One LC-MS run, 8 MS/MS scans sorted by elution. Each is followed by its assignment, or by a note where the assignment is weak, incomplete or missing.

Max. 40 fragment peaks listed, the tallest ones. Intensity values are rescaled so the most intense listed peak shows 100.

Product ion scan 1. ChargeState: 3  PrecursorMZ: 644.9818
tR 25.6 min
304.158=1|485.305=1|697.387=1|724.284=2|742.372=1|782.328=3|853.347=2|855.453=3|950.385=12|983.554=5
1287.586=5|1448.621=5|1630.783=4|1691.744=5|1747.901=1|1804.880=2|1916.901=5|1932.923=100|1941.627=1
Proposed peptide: KIKDPDASKPEDW[Trp->Kynurenin]DER
Reliability: probable
Precursor mass error: +0.6 ppm
Explained intensity: 87%
Bonds covered: 8 of 15
Ions assigned: 304.158: y2 | 485.305: b4 | 697.387: b6 | 724.284: y5 | 782.328: y13(2+) | 855.453: b8 | 950.385: y7 | 983.554: b9 | 1448.621: y12 | 1691.744: y14 | 1932.923: precursor

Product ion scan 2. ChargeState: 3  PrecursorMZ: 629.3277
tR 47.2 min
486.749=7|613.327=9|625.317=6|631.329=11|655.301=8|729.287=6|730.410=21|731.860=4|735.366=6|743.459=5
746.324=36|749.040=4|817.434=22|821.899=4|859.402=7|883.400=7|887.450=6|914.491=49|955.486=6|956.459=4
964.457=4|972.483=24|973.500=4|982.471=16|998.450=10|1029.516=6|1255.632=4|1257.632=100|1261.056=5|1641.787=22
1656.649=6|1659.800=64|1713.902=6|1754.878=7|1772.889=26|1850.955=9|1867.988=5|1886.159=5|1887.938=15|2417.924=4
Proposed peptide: LIGRTW[Oxidation]NDPSVQQDIK
Reliability: outside chance
Ions assigned: 486.749: b8(2+) | 613.327: y5-18 | 631.329: y5 | 655.301: PSVQQD internal | 730.410: y6 | 817.434: y7 | 821.899: y14-17(2+) | 914.491: y8 | 972.483: b8 | 1029.516: y9 | 1255.632: b11 | 1641.787: y14-18 | 1659.800: y14 | 1754.878: y15-18 | 1772.889: y15

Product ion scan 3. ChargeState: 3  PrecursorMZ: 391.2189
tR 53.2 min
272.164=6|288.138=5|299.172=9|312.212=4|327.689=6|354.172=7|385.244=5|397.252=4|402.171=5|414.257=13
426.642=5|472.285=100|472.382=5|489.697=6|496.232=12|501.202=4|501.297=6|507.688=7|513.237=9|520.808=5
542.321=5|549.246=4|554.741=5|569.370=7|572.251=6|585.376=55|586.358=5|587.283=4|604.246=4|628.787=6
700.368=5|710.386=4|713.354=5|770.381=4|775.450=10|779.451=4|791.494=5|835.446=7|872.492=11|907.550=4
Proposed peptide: GNKPW[Trp->Kynurenin]ISLPR
Reliability: outside chance
Ions assigned: 472.285: y4 | 585.376: y5 | 587.283: b5 | 700.368: b6 | 770.381: b7-17 | 775.450: y6 | 872.492: y7

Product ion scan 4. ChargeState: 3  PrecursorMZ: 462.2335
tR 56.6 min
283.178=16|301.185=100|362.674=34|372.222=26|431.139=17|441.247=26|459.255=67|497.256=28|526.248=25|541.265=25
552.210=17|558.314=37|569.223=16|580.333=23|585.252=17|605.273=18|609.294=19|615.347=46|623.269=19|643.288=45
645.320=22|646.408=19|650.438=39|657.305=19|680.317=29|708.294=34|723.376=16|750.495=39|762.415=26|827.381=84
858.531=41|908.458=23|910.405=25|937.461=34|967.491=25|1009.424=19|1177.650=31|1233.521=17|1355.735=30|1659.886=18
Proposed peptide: FKM[Dioxidation]PSFGVSAPGK
Reliability: probable
Precursor mass error: -5.0 ppm
Explained intensity: 37%
Bonds covered: 6 of 12
Ions assigned: 283.178: y3-18 | 301.185: y3 | 372.222: y4 | 441.247: y5-18 | 459.255: y5 | 558.314: y6 | 605.273: b5-18 | 615.347: y7 | 762.415: y8 | 827.381: b7

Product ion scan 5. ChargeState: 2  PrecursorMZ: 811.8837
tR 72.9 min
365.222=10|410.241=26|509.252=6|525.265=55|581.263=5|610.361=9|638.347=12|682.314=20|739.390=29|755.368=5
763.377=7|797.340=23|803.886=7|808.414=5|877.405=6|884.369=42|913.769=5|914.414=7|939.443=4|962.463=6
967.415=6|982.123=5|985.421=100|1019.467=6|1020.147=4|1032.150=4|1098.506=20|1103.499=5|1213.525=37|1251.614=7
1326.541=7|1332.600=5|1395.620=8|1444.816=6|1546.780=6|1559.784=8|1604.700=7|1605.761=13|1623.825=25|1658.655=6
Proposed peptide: D[Dehydrated]LAKDITSDTSGDFR
Reliability: probable
Precursor mass error: -3.4 ppm
Explained intensity: 69%
Bonds covered: 8 of 14
Ions assigned: 410.241: b4 | 525.265: b5 | 581.263: y5 | 638.347: b6 | 682.314: y6 | 739.390: b7 | 763.377: y14(2+) | 797.340: y7 | 808.414: b8-18 | 884.369: y8 | 967.415: y9-18 | 985.421: y9 | 1098.506: y10 | 1213.525: y11 | 1395.620: y13-17

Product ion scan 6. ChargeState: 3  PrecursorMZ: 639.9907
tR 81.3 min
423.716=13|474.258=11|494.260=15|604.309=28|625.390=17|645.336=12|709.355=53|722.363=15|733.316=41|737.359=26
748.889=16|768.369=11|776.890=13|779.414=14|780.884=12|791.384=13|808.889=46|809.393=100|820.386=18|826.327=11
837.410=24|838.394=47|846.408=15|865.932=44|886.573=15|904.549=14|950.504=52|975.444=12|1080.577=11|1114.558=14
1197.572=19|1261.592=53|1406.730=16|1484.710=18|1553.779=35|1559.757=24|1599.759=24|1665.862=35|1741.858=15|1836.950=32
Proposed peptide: STIGGQIM[Oxidation]YLTGM[Dioxidation]VDKR
Reliability: uncertain
Ions assigned: 737.359: y6 | 776.890: y14-64(2+) | 808.889: y14(2+) | 820.386: y7-18 | 1114.558: y9 | 1261.592: y10 | 1484.710: y12-18 | 1559.757: y13 | 1599.759: y14-17 | 1665.862: y15-64

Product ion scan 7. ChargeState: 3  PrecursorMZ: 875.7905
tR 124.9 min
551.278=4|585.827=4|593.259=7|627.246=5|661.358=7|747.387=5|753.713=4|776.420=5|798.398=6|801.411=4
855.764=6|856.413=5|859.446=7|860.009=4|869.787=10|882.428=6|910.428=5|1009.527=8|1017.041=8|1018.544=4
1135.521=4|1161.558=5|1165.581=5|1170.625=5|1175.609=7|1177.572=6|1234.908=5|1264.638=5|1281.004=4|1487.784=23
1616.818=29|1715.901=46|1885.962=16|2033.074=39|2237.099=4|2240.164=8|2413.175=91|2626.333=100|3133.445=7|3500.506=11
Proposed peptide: no peptide assigned

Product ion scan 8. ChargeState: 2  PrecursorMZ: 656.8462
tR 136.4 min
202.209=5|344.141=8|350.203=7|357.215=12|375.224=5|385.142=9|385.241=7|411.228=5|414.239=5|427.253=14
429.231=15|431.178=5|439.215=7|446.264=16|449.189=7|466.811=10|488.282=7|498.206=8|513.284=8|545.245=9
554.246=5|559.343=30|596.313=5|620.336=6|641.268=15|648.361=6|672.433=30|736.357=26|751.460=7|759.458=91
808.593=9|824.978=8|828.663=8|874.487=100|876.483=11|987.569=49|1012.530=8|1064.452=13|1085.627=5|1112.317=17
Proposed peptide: N[Ammonia-loss]LDLDSIIAEVK
Reliability: favoured
Ions assigned: 357.215: y3-18 | 375.224: y3 | 385.241: SIIA internal | 427.253: IIAE internal | 429.231: y4-17 | 431.178: DLDS internal | 439.215: b4 | 446.264: y4 | 554.246: b5 | 559.343: y5 | 641.268: b6 | 672.433: y6 | 736.357: b7-18 | 759.458: y7 | 874.487: y8 | 987.569: y9

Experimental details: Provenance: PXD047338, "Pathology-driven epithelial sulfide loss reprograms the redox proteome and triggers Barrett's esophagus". Sample organism: Homo sapiens. Biopsies lysed in HEN buffer with NBF-Cl; persulfidated proteins enriched (dimedone-based switch) or total proteome after methanol/chloroform precipitation; trypsin digestion, HLB desalting; nanoLC C18 gradient, timsTOF Pro 2 PASEF DDA; PEAKS Online. The proteins underwent trypsin digestion. Analysis was carried out on timsTOF Pro 2.